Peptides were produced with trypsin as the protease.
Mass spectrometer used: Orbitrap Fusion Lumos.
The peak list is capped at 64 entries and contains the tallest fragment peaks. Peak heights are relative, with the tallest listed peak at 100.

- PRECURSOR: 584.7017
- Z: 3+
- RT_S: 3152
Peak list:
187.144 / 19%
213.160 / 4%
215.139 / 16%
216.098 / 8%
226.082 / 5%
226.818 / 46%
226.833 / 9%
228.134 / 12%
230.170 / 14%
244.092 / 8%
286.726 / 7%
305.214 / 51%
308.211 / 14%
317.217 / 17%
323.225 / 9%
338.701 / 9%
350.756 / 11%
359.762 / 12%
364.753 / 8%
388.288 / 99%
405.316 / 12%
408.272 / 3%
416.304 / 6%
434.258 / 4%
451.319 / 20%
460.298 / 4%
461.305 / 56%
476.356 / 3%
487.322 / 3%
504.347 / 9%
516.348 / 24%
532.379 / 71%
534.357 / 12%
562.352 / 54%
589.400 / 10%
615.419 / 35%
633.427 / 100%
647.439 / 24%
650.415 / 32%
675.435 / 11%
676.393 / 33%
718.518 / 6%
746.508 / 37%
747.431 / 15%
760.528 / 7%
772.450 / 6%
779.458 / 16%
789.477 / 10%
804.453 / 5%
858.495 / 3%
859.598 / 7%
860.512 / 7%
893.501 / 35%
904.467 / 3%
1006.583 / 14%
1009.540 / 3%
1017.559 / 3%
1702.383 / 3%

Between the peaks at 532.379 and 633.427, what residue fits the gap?
They sit 101.048 apart, and that matches threonine (T) (residue mass 101.048).

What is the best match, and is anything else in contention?
#1 VK[+304.2071]TLLNEK[+304.2071]AGA 0.99

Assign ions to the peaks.
633.427 = b3, 532.379 = b2, 305.214 = cleaved tag, 746.508 = b4, 615.419 = b3-H2O, 893.501 = y6, 676.393 = internal NEK[+304.2071], 650.415 = y4, 647.439 = internal K[+304.2071]TL, 317.217 = b3++, 779.458 = y5, 747.431 = internal NEK[+304.2071]A, 1006.583 = y7, 308.211 = b3-H2O++, 789.477 = internal LNEK[+304.2071], 364.753 = b4-H2O++, 859.598 = b5, 760.528 = internal K[+304.2071]TLL, 718.518 = a4, 487.322 = b6++

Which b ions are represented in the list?
b2, b3, b4, b5 and b6.